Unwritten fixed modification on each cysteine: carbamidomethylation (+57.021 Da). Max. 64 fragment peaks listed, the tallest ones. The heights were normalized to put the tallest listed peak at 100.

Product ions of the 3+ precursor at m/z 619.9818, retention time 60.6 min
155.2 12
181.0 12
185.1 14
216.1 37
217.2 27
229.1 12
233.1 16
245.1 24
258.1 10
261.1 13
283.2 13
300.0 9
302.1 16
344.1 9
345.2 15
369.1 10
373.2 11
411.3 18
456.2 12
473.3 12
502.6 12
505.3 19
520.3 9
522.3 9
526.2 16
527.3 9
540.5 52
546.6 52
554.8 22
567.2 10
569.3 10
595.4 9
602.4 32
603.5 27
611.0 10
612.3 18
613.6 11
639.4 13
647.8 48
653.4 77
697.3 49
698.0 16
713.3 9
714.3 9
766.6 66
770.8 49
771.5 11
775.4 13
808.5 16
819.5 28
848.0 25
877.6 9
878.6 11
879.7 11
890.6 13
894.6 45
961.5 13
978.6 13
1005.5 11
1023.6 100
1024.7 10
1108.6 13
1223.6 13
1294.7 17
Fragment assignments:
  155.2 y1
  283.2 y2
  300.0 b3-H2O
  526.2 y4
  554.8 y9++
  612.3 y10++
  639.4 y5
  647.8 y11++
  697.3 y12++
  770.8 y13++
  775.4 y6
  819.5 y14++
  848.0 y15++
  890.6 y7
  961.5 y8
  1108.6 y9
  1223.6 y10
  1294.7 y11
Best hit: YGPFVADFADK[Label:13C(6)15N(2)]LNEQK[Label:13C(6)15N(2)]
Estimated probability: 99%
Other contenders: none
Modifications: a heavy SILAC label on K11 and a heavy SILAC label on K16
Monoisotopic mass: 1856.9280 Da
Mass error: -2.4 ppm
Share of listed intensity explained: 29%
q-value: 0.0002
Measured neutral mass: 1856.924 Da

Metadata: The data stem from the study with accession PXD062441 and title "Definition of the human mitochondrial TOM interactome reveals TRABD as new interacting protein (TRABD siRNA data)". Species: Homo sapiens. SILAC-labelled HEK293 Flp-In T-REx cells, siRNA knockdown for 72 h, equal lysate amounts mixed, urea lysis, reduction/alkylation, tryptic in-solution digestion; Vanquish Neo UHPLC coupled to Orbitrap Ascend Tribrid. Cleavage enzyme: trypsin. Setup: Orbitrap Ascend, HCD. Fragment tolerance: 0.5 m/z.